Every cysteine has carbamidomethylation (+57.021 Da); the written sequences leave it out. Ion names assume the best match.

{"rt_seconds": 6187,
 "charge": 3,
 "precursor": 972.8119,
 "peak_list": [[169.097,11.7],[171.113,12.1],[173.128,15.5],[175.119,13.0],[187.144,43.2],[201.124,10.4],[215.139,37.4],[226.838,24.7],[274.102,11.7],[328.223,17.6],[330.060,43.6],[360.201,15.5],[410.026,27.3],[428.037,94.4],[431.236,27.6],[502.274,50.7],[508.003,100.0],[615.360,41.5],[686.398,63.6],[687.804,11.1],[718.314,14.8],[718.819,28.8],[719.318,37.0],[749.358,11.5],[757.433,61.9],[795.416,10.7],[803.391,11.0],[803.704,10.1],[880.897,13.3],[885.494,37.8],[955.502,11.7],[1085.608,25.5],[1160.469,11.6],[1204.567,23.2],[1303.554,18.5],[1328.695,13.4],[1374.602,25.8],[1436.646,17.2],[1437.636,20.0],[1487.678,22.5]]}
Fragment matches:
m/z 175.119: y1+
m/z 360.201: y3+
m/z 431.236: y4+
m/z 502.274: y5+
m/z 615.360: y6+
m/z 686.398: y7+
m/z 757.433: y8+
m/z 885.494: y9+
m/z 1085.608: y11+
m/z 1328.695: y14+
m/z 215.139: b2+
m/z 328.223: b3+
m/z 1303.554: b11+
m/z 1374.602: b12+
m/z 687.804: b12++
m/z 1487.678: b13+
m/z 880.897: b16++
m/z 955.502: y10-NH3+
m/z 187.144: a2+
m/z 173.128: internal-LS-CO
m/z 201.124: internal-LS
m/z 274.102: internal-TGD
First choice: TLLMDEQDHGYALTGDALSQAAIAAANR [99%]
Modifications: none | Elemental formula: C123H198N36O44S | Theoretical neutral mass: 2915.4083 Da | Mass error: +1.9 ppm | Protein match: Cytidine deaminase (cdd, Q8X648) | Residues: 174-201

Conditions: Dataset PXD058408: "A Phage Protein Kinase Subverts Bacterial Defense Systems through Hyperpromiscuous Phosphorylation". Organism(s): Escherichia coli. Experimental condition: material: cells. Digestion enzyme: trypsin. The fragments were produced by HCD.